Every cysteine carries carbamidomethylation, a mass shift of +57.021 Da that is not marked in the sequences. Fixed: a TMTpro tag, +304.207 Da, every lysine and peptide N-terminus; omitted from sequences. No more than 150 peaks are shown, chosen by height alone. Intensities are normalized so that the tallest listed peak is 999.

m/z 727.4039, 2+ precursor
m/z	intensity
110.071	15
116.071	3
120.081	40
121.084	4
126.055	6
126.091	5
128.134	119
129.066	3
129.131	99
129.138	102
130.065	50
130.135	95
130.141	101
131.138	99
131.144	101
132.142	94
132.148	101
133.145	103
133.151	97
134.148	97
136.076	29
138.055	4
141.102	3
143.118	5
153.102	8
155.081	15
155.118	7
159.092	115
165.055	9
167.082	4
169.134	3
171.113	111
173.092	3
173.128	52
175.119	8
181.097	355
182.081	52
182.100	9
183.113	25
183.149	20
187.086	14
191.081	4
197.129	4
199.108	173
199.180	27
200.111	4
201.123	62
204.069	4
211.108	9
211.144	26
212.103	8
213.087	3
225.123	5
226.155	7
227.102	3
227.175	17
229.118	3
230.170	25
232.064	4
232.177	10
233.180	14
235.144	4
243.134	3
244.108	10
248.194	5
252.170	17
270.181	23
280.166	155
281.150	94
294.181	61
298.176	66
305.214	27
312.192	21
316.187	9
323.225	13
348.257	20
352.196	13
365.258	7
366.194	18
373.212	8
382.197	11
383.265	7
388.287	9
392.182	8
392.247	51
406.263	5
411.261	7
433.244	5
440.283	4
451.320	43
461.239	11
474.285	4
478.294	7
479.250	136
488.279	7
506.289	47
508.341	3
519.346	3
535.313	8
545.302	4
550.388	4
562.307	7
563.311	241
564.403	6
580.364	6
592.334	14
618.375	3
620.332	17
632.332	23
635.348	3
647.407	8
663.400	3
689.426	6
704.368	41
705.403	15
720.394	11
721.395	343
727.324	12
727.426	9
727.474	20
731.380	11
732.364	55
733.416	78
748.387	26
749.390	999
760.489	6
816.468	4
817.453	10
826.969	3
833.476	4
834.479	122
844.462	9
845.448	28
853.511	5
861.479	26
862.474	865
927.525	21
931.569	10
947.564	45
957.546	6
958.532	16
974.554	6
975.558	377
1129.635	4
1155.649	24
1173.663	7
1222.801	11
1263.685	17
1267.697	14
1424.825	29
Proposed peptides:
1) SNGWILPTVY (prob. 99%)
PTMs: only the fixed ones; Chemical formula: C63[13C]7H105N13[15N]2O18; Error: -0.3 ppm; Share of listed intensity explained: 86%; Backbone bonds with an ion: 9 of 9; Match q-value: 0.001; Protein match: Aflatoxin B1 aldehyde reductase member 2 (Akr7a2, Q8CG45); Residues: 195-204; Organism: Rattus norvegicus; Order not fixed by the main ion series: none
Ions assigned: y(1) 182.081, y(2) 281.150, y(3) 382.197, y(4) 479.250, y(5) 592.334, b(1) 392.247, b(2) 506.289, b(3) 563.311, b(4) 749.390, b(5) 862.474, b(6) 975.558, b(8) 1173.663, y(4)-H2O 461.239, b(2)-H2O 488.279, b(3)-H2O 545.302, b(4)-H2O 731.380, b(4)-NH3 732.364, b(5)-H2O 844.462, b(5)-NH3 845.448, b(6)-H2O 957.546, b(6)-NH3 958.532, b(8)-H2O 1155.649, a(2) 478.294, a(3) 535.313, a(4) 721.395, a(5) 834.479, a(6) 947.564, int. PT-CO 171.113, int. TV-CO 173.128, int. PT-H2O 181.097, int. TV-H2O 183.113, int. LP-CO 183.149, int. PT 199.108, int. IL-CO 199.180, int. TV 201.123, int. LP 211.144, int. IL 227.175, int. GW 244.108, int. PTV-H2O 280.166, int. LPT-H2O 294.181, int. PTV 298.176, int. LPT 312.192, int. LPTV 411.261, Imm-Y 136.076, Imm-W 159.092, cleaved tag 305.214, tag reporter 128.134, tag reporter 129.131, tag reporter 129.138, tag reporter 130.135, tag reporter 130.141, tag reporter 131.138, tag reporter 131.144, tag reporter 132.142, tag reporter 132.148, tag reporter 133.145, tag reporter 133.151, tag reporter 134.148, int. PT-H2O isotope 182.100, int. PT isotope 200.111

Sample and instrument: The sample is from Rattus norvegicus. Protein digestion was performed with trypsin. The data come from Q Exactive HF.